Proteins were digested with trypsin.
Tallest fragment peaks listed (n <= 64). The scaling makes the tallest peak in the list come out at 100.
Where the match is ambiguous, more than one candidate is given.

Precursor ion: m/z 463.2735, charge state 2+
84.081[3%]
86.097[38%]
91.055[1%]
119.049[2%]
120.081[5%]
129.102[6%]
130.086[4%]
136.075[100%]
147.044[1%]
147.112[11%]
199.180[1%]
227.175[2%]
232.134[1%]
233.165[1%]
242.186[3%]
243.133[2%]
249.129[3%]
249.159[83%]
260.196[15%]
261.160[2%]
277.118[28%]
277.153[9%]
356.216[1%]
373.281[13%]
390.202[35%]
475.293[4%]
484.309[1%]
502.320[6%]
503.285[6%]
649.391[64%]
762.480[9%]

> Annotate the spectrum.
  147.112 y1 +K
  260.196 y2 +L
  373.281 y3 +L
  502.320 y4 +E
  649.391 y5 +F
  762.480 y6 +I
  277.153 b2 +YI
  129.102 y1-H2O
  130.086 y1-NH3
  242.186 y2-H2O
  484.309 y4-H2O
  249.159 a2
  199.180 LL-CO internal
  227.175 LL internal
  233.165 IF-CO internal
  243.133 EL internal
  261.160 IF internal
  277.118 FE internal
  356.216 ELL internal
  390.202 IFE internal
  503.285 IFEL internal
  84.081 Imm-K-NH3
  86.097 Imm-L/I
  120.081 Imm-F
  136.075 Imm-Y

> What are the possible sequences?
  YIFELLK, probability 0.99

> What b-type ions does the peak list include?
b2.

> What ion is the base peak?
m/z 136.075 = Imm-Y; the immonium ion of tyrosine.

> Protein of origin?
Casein kinase II subunit alpha (SMACR_02854, A0A8S8ZX55), residues 129 to 135.

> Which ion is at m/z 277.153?
The peak at m/z 277.153 belongs to b2, i.e. the first 2 residues (YI), charge 1+.